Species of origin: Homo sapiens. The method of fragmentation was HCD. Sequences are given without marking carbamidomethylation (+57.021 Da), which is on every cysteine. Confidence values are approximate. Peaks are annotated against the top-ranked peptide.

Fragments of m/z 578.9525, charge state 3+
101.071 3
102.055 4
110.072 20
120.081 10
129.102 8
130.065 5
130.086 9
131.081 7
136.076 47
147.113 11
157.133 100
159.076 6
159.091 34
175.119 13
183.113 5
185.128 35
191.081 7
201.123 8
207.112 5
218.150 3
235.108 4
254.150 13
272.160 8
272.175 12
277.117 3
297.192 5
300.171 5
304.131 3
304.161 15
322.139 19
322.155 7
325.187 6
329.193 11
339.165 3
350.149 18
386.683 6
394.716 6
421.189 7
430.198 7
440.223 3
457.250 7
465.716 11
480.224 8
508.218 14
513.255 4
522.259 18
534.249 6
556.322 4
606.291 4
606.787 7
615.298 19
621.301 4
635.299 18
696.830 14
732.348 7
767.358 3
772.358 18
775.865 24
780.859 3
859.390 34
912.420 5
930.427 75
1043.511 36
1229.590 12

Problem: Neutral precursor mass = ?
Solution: The expression (m/z − 1.00728) × 3 evaluates to 1733.836 Da.

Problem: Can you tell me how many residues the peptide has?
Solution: Residues: 15.

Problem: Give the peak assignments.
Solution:
| m/z | ion |
|---|---|
| 175.119 | y_1 |
| 304.161 | y_2 |
| 534.249 | y_4 |
| 635.299 | y_5 |
| 772.358 | y_6 |
| 386.683 | y_6++ |
| 859.390 | y_7 |
| 430.198 | y_7++ |
| 930.427 | y_8 |
| 465.716 | y_8++ |
| 1043.511 | y_9 |
| 522.259 | y_9++ |
| 1229.590 | y_10 |
| 615.298 | y_10++ |
| 696.830 | y_11++ |
| 732.348 | y_12++ |
| 775.865 | y_13++ |
| 185.128 | b_2 |
| 272.160 | b_3 |
| 421.189 | y_7-H2O++ |
| 912.420 | y_8-H2O |
| 513.255 | y_9-H2O++ |
| 606.291 | y_10-H2O++ |
| 606.787 | y_10-NH3++ |
| 767.358 | y_13-NH3++ |
| 254.150 | b_3-H2O |
| 325.187 | b_4-H2O |
| 157.133 | a_2 |
| 131.081 | SA-CO internal |
| 159.076 | SA internal |
| 183.113 | LS-H2O internal |
| 201.123 | LS internal |
| 207.112 | AY-CO internal |
| 235.108 | AY internal |
| 272.175 | WI-CO internal |
| 300.171 | WI internal |
| 304.131 | SAY-H2O internal |
| 322.139 | SAY internal |
| 322.155 | YW-CO internal |
| 350.149 | YW internal |
| 508.218 | SAYW internal |
| 102.055 | immonium E |
| 110.072 | immonium H |
| 136.076 | immonium Y |
| 159.091 | immonium W |

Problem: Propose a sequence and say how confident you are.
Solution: ALSAYWIASHTTEER (0.99)

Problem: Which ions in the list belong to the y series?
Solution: y1, y2, y4, y5, y6, y7, y8, y9, y10, y11, y12 and y13.

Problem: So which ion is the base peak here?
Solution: The m/z 157.133 peak is a_2, meaning the first 2 residues (AL), charge 1+, minus CO.

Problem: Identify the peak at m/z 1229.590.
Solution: Ion y_10 is the peak at m/z 1229.590: the last 10 residues (WIASHTTEER), charge 1+.

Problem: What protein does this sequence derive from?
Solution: Complement C4-A (C4A, P0C0L4), residues 1311 to 1325 (other genes whose proteins hold it: 1).